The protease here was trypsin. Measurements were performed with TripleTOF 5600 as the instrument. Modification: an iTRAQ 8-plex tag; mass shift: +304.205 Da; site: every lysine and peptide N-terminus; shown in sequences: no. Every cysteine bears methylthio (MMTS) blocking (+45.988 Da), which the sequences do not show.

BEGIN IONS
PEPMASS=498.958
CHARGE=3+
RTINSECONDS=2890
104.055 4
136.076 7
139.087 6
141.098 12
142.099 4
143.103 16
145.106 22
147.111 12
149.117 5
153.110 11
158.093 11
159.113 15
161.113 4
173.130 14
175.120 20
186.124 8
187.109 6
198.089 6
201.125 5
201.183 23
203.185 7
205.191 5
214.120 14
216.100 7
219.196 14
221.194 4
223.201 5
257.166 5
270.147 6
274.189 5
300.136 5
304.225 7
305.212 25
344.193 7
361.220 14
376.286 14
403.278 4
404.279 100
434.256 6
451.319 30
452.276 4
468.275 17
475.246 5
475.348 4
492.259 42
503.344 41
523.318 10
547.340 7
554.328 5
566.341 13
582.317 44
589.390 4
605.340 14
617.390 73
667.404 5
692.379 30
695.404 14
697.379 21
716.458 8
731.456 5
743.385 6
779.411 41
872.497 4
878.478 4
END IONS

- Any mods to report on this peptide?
  No, there is none to report.

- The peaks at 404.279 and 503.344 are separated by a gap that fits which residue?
  The observed gap, 99.065, agrees with the residue mass of valine (V), 99.068.

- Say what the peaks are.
  175.120 [y1+] | 274.189 [y2+] | 361.220 [y3+] | 492.259 [y4+] | 605.340 [y5+] | 692.379 [y6+] | 779.411 [y7+] | 878.478 [y8+] | 404.279 [b1+] | 503.344 [b2+] | 617.390 [b3+] | 716.458 [b4+] | 158.093 [y1-NH3+] | 344.193 [y3-NH3+] | 872.497 [b6-H2O+] | 376.286 [a1+] | 475.348 [a2+] | 589.390 [a3+] | 159.113 [internal-VS-CO] | 173.130 [internal-SI-CO] | 186.124 [internal-VN-CO] | 187.109 [internal-VS] | 201.125 [internal-SI] | 214.120 [internal-VN] | 104.055 [imm. M] | 305.212 [intact tag]

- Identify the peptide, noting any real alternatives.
  VVNVSSIMSVR
Assignment confidence: very strong, 99%

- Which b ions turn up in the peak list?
  b1, b2, b3 and b4.

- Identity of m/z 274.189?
  m/z 274.189 is identified as y2+, representing the last 2 residues (VR), charge 1+.

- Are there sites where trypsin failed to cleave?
  There are none.